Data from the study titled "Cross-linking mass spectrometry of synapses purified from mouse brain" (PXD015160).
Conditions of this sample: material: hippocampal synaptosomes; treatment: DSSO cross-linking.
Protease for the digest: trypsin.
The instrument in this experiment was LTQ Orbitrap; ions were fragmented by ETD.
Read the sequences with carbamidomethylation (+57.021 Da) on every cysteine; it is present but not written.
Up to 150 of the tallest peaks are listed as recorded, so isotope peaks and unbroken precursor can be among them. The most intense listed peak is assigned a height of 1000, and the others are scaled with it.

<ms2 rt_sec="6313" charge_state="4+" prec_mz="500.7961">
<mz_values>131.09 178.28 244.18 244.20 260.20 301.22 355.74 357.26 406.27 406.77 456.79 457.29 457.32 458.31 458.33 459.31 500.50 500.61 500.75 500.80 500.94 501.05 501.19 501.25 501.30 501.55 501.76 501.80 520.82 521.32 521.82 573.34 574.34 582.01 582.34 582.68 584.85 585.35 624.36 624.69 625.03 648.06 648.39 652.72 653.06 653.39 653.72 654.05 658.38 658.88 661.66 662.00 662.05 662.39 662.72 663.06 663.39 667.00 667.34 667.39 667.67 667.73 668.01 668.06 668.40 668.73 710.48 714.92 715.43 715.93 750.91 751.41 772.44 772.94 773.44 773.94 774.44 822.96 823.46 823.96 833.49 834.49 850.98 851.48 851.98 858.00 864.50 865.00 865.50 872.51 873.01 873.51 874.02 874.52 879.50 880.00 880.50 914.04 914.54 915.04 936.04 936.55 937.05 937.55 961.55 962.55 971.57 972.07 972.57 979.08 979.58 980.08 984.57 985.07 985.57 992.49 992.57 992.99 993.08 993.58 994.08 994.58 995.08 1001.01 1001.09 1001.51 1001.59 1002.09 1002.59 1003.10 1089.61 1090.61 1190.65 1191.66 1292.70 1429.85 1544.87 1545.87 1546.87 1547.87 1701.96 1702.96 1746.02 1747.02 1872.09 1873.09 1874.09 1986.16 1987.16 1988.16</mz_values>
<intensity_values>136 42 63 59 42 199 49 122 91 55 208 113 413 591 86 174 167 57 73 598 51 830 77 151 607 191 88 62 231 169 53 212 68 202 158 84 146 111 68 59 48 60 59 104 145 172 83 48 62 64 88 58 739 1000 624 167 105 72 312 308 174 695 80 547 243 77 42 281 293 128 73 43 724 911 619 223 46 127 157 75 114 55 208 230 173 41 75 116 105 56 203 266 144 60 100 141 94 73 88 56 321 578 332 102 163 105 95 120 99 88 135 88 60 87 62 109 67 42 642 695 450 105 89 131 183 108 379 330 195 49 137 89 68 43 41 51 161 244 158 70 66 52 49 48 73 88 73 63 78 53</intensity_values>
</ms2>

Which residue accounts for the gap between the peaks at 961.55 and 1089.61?
It works out to 128.06, which fits glutamine (Q) (residue mass 128.06).

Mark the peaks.
z_13++ (772.94); precursor++++ M+1 (501.05); c_13++ (772.44); precursor+++ M+1 (667.73); z_13++ M+1 (773.44); precursor++++ M+2 (501.30); precursor++++ (500.80); z_4 (458.31); c_16++ M+1 (936.55); precursor+++ M+2 (668.06); c_4 (457.32); c_16++ M+2 (937.05); c_16++ (936.04); precursor+++ (667.39); c_12++ M+1 (715.43); c_12++ (714.92); z_13+H (1545.87); precursor+++ M+3 (668.40); c_9++ (520.82); z_14++ M+1 (851.48); z_13++ M+2 (773.94); z_5 (573.34); z_14++ (850.98); c_8++ (456.79); c_3 (301.22); precursor++++ M+3 (501.55); z_4 M+1 (459.31); z_14++ M+2 (851.98); c_9++ M+1 (521.32); z_8 (961.55); z_13+H M+1 (1546.87); c_14++ M+1 (823.46); c_10++ (584.85); c_15++ M+1 (880.00); z_9 (1089.61); z_1 (131.09); c_12++ M+2 (715.93); c_14++ (822.96); z_3 (357.26); z_7 (833.49); c_8++ M+1 (457.29); c_10++ M+1 (585.35); z_8+H (962.55); c_16++ M+3 (937.55); c_15++ (879.50); c_15++ M+2 (880.50); c_7++ (406.27); z_9+H (1090.61); c_4 M+1 (458.33); c_14++ M+2 (823.96); z_13+H M+2 (1547.87); z_5 M+1 (574.34); z_10 (1190.65); z_14+H (1701.96); z_2 (244.18); c_2 (244.20); z_7+H (834.49); c_7++ M+1 (406.77); c_9++ M+2 (521.82); z_14+H M+1 (1702.96); c_6++ (355.74); z_13++ M+3 (774.44); z_10+H (1191.66); y_2 (260.20); c_6 (710.48); z_11+H (1292.70)

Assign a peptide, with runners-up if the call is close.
{"LLGRRPTTQQFIDTIIK": 0.99}

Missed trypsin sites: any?
Missed cleavage count: 1; located after R4.

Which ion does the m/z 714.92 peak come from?
m/z 714.92 represents c_12++, namely the first 12 residues (LLGRRPTTQQFI), charge 2+.

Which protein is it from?
BMP/retinoic acid-inducible neural-specific protein 1 (Brinp1, Q920P3), residues 107 to 123.